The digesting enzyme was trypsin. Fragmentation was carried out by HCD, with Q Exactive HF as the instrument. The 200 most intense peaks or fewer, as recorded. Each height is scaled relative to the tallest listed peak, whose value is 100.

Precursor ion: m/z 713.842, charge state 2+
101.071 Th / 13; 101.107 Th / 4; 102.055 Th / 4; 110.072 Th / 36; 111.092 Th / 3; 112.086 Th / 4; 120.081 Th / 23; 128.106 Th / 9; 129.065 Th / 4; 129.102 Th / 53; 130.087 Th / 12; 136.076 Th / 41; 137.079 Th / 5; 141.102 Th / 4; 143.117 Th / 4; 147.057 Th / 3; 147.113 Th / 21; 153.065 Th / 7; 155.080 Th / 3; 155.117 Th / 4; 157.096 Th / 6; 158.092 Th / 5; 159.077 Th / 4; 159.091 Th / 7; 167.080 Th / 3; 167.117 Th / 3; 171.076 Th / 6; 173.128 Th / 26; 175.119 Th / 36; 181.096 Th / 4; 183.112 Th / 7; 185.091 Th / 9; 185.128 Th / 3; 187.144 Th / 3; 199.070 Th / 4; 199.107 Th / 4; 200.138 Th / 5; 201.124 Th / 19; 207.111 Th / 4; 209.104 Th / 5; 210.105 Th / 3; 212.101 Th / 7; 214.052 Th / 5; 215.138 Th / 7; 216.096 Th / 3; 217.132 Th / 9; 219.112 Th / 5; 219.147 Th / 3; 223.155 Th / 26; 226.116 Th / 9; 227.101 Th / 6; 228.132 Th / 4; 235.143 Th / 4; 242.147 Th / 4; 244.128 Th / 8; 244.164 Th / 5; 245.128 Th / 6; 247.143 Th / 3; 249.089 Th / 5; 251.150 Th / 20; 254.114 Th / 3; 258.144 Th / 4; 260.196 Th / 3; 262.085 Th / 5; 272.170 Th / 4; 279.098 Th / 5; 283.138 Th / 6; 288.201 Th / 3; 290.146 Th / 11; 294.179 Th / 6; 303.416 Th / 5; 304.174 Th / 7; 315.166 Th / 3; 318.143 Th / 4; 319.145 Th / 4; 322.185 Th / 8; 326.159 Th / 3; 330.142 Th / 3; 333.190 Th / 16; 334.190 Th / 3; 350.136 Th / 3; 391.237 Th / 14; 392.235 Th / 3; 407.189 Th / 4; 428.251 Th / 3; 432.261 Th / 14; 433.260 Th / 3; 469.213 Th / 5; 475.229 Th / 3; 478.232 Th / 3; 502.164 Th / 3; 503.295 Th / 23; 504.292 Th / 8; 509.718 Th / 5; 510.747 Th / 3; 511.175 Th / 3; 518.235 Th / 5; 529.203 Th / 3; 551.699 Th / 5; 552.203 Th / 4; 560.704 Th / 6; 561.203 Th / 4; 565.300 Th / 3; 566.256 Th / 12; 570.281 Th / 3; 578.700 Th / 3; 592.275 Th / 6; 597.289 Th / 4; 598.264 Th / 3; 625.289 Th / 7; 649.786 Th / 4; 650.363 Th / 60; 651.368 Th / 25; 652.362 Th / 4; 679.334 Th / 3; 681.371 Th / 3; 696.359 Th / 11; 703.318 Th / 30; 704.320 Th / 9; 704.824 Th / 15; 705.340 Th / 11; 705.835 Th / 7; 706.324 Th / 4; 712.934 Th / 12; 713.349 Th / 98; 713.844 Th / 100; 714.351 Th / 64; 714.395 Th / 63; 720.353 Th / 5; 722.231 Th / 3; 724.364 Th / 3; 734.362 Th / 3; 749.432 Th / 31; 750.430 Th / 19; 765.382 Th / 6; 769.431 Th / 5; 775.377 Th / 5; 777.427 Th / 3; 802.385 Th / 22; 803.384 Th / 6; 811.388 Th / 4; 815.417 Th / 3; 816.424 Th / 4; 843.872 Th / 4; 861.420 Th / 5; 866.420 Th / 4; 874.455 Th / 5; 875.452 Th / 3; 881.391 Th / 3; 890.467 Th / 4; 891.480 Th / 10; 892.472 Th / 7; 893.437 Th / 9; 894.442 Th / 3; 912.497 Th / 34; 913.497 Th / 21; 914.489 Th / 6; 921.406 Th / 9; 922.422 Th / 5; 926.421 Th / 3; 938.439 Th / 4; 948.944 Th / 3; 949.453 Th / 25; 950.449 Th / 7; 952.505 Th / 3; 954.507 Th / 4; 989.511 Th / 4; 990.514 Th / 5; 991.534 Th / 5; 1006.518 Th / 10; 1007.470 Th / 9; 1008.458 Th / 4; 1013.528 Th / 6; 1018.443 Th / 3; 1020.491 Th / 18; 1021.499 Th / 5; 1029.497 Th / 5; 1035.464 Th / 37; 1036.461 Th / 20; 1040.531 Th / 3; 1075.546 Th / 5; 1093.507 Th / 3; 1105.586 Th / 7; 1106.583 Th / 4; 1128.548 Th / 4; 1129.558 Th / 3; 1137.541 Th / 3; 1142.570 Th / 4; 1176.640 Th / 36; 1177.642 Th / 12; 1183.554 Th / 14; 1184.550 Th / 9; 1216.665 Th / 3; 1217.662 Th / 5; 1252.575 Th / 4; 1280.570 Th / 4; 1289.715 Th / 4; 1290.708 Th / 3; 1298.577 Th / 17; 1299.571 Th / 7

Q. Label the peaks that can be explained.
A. y1+ = 175.12, y2+ = 290.15, y4+ = 566.26, y5+ = 703.32, y6+ = 802.39, y7+ = 949.45, y7++ = 475.23, y8+ = 1020.49, y8++ = 510.75, y9+ = 1183.55, y9++ = 592.28, y10+ = 1298.58, y10++ = 649.79, b2+ = 244.13, b3+ = 407.19, b4+ = 478.23, b6+ = 724.36, b7+ = 861.42, b9+ = 1137.54, b10+ = 1252.58, y1-NH3+ = 158.09, y10-H2O+ = 1280.57, b2-H2O+ = 226.12, b2-NH3+ = 227.10, a1+ = 101.11, p++ = 713.84, int(DYA) = 350.14, int(HFED) = 529.20, imm. E = 102.06, imm. H = 110.07, imm. R-NH3 = 112.09, imm. F = 120.08, imm. Y = 136.08, imm. Y isotope = 137.08, y5+ isotope = 704.32, p++ isotope = 714.35, y6+ isotope = 803.38, y7+ isotope = 950.45, y8+ isotope = 1021.50, y9+ isotope = 1184.55, y10+ isotope = 1299.57

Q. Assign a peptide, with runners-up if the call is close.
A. KDYAFVHFEDR
How sure: almost certain, 99%

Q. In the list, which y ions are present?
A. y1, y2, y4, y5, y6, y7, y8, y9 and y10.

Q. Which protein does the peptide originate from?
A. Heterogeneous nuclear ribonucleoprotein R (HNRNPR, O43390), residues 374 to 384.

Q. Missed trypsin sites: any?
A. Missed after K1; count 1.